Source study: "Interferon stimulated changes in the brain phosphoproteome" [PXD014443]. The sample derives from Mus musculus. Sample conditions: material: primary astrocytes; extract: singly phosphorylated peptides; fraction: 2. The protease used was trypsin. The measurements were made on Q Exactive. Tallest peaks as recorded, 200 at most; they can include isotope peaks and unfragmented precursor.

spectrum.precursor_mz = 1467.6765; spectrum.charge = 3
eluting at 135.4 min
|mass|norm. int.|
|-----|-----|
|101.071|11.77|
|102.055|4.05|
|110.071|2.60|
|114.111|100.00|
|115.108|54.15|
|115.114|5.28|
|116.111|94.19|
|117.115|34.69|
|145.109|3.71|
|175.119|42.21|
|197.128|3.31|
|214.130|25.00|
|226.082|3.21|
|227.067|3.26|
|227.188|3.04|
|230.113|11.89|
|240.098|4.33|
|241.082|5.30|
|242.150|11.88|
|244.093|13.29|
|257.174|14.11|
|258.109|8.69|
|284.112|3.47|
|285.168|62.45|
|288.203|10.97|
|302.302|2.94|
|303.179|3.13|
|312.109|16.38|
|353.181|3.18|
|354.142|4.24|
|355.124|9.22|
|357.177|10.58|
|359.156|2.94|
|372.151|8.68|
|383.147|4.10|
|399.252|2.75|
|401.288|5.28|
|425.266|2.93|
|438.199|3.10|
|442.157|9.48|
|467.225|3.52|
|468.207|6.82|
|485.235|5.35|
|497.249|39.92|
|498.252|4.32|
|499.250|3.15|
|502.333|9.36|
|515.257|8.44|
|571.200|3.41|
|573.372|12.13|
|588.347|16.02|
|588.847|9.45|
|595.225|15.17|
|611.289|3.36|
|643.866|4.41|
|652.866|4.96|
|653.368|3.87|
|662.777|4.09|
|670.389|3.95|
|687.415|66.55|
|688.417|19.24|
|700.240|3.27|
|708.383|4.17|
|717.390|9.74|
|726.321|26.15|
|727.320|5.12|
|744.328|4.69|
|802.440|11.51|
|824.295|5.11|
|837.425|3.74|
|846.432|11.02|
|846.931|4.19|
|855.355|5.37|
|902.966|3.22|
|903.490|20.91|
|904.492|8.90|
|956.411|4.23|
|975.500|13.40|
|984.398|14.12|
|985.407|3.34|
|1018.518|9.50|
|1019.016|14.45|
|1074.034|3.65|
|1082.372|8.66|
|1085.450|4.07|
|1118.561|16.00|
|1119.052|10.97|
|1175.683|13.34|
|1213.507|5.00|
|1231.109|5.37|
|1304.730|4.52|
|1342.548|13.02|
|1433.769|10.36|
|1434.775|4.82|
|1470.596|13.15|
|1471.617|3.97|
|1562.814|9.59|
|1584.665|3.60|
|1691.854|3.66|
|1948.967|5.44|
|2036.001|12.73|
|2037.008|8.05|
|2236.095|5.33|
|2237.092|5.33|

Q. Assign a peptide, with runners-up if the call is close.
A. (+144.10)-S(+79.97)APDGGDEETQEQLQDQIAESGSIEEEEK(+144.10)TDNATLLR
Estimated probability: 99%
Lower-ranked matches: nothing close

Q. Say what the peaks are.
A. Q immonium = 101.07, E immonium = 102.06, reporter ion = 114.11, reporter ion = 115.11, reporter ion = 115.11, reporter ion = 116.11, reporter ion = 117.12, tag ion = 145.11, y1 = 175.12, int. TQ = 230.11, int. QE-18 = 240.10, int. QL = 242.15, int. QD = 244.09, int. QE = 258.11, a1 = 284.11, b2-98 = 285.17, y2 = 288.20, b1 = 312.11, int. LQD = 357.18, int. ETQ = 359.16, int. QDQ = 372.15, b2 = 383.15, y3 = 401.29, int. PDGGD = 442.16, int. QLQD = 485.24, b4-98 = 497.25, b4-98 M+1 = 498.25, int. QEQL = 499.25, y4 = 502.33, int. PDGGDE = 571.20, y5 = 573.37, y9^2 = 588.35, y9^2 M+1 = 588.85, b4 = 595.23, b6-98 = 611.29, y10-18^2 = 643.87, y10^2 = 652.87, y10^2 M+1 = 653.37, y6-17 = 670.39, y6 = 687.42, y6 M+1 = 688.42, y11-18^2 = 708.38, y11^2 = 717.39, b7-98 = 726.32, b7-98 M+1 = 727.32, y7 = 802.44, b7 = 824.30, y13-18^2 = 837.43, y13^2 = 846.43, y13^2 M+1 = 846.93, b8-98 = 855.36, y14^2 = 902.97, y8 = 903.49, y8 M+1 = 904.49, b9-98 = 984.40, b9-98 M+1 = 985.41, y17^2 = 1018.52, y17^2 M+1 = 1019.02, y18-18^2 = 1074.03, b9 = 1082.37, b10-98 = 1085.45, y19^2 = 1118.56, y9 = 1175.68, b11-98 = 1213.51, y10 = 1304.73, b12-98 = 1342.55, y11 = 1433.77, y11 M+1 = 1434.78, b13-98 = 1470.60, y12 = 1562.81, y13 = 1691.85, y19 = 2236.10, y19 M+1 = 2237.09

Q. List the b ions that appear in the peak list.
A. b1, b2, b4, b7 and b9.